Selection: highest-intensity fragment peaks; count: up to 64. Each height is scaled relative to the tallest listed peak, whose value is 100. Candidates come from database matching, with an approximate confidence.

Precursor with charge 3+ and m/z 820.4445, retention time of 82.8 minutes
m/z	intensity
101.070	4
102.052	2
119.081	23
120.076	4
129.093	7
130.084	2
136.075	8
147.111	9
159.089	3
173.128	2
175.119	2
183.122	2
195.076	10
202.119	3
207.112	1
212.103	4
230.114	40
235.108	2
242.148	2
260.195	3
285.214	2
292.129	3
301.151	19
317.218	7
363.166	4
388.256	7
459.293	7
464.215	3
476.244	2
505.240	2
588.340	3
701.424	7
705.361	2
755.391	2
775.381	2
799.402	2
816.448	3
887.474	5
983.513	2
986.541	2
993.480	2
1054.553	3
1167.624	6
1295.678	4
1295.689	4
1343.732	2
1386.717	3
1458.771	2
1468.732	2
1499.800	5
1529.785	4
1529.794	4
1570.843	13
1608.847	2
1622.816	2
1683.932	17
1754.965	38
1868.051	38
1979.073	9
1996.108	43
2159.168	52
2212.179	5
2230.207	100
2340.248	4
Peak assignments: y1 at 147.111, y2 at 260.195, y3 at 317.218, y4 at 388.256, y5 at 459.293, y6 at 588.340, y7 at 701.424, y8 at 816.448, y9 at 887.474, y10 at 986.541, y13 at 1386.717, y14 at 1499.800, y15 at 1570.843, y16 at 1683.932, y17 at 1754.965, y18 at 1868.051, y19 at 1996.108, y20 at 2159.168, y21 at 2230.207, b2 at 230.114, b3 at 301.151, b4 at 464.215, b6 at 705.361, y1-NH3 at 130.084, y19-NH3 at 1979.073, y21-H2O at 2212.179, y22-H2O at 2340.248, b2-H2O at 212.103, a2 at 202.119, internal AY-CO at 207.112, internal AY at 235.108, internal QL at 242.148, internal YQ at 292.129, internal QAY at 363.166, imm Q at 101.070, imm Y at 136.075
Top candidate: TQAYQLALAIRDEVADLEAAGIK
ID confidence: 0.99
Not ruled out: none
Elemental formula: C108H179N29O36
Calculated monoisotopic mass: 2458.3068 Da

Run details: Peptides were generated by digestion with trypsin.